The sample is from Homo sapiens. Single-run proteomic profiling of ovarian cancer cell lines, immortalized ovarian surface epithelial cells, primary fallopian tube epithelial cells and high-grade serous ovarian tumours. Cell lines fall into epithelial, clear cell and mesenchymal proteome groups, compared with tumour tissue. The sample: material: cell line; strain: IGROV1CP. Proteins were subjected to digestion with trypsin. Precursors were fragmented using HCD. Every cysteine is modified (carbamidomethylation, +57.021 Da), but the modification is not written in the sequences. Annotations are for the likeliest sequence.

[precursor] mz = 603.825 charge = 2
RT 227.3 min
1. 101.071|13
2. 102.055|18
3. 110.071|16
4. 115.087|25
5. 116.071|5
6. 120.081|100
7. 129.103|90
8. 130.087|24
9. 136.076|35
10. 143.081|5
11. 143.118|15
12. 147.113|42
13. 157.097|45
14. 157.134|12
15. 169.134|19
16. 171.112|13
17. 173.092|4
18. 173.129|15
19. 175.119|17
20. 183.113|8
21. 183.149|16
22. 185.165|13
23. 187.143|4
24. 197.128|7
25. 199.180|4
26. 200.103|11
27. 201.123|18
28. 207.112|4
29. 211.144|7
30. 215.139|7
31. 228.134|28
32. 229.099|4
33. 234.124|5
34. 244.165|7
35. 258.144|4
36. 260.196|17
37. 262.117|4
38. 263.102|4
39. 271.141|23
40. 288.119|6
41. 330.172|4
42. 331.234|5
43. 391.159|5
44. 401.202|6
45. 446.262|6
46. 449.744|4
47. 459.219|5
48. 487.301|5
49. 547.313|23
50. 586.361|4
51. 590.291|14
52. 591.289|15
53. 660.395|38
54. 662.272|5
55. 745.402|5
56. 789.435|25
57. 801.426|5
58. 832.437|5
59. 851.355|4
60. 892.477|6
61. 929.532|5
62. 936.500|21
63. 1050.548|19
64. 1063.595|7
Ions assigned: y1 at 147.113; y2 at 260.196; y3 at 331.234; y4 at 446.262; y5 at 547.313; y6 at 660.395; y7 at 789.435; y8 at 936.500; y9 at 1050.548; b1 at 157.097; b2 at 271.141; y1-NH3 at 130.087; a1 at 129.103; int(LT-CO) at 187.143; int(LT-H2O) at 197.128; int(LT) at 215.139; int(NF-CO) at 234.124; int(NF) at 262.117; int(TDA) at 288.119; int(NFE) at 391.159; int(LTDA) at 401.202; immonium E at 102.055; immonium F at 120.081
Best match: (carb)-LNFELTDALK
Certainty: very strong, 99%
Modified residues: carbamylation on the N-terminus
Elemental formula: C54H87N13O18
Theoretical neutral mass: 1205.6292 Da
Matched intensity: 57%
Stretches of unproven order: none